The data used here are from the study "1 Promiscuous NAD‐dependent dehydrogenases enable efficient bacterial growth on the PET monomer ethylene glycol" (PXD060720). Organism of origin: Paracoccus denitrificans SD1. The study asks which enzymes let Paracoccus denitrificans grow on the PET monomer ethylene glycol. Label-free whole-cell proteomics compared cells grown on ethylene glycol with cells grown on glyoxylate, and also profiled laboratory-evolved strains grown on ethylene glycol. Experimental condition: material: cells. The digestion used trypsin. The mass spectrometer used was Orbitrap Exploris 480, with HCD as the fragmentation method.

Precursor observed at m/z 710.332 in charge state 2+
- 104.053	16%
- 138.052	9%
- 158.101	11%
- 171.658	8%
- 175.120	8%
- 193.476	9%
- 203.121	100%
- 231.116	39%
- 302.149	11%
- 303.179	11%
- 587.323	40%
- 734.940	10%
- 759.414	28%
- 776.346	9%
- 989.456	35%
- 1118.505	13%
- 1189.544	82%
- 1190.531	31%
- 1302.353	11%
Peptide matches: {"MVAEDDTAGQVGAR": 0.99}
Modifications: none
Chemical formula: C56H94N18O23S
Share of listed intensity explained: 80%
Bond coverage: 7 of 13
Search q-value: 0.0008
Protein match: Amino acid/amide ABC transporter substrate-binding protein, HAAT family (Pden_3957, A1B929)
Order not shown by the fragments: M1-V2, T7-A8, G9-V11, G12-A13
Annotation:
| m/z | ion |
|---|---|
| 175.120 | y1 |
| 303.179 | y3 |
| 587.323 | y6 |
| 759.414 | y8 |
| 989.456 | y10 |
| 1118.505 | y11 |
| 1189.544 | y12 |
| 231.116 | b2 |
| 302.149 | b3 |
| 203.121 | a2 |
| 104.053 | immonium M |